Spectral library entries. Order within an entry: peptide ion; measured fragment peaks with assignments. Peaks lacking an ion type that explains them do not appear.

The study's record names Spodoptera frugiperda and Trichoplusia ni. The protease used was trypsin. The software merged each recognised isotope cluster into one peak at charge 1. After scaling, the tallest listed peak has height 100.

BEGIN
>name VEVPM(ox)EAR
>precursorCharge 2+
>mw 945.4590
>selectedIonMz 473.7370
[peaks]
112.087;1 immonium R-NH3
158.092;2 y1-NH3
169.133;2 int. VP-CO
175.119;14 y1
197.129;2 int. VP
201.123;68 a2
229.118;100 b2
245.097;3 int. PM(ox)
246.156;18 y2
375.198;5 y3
458.238;6 y4-CH4SO
522.234;7 y4
555.288;100 y5-CH4SO
601.275;2 y5-H2O
602.257;2 y5-NH3
619.286;89 y5
654.356;31 y6-CH4SO
718.355;16 y6
783.399;11 y7-CH4SO
847.397;4 y7
END
How sure: almost certain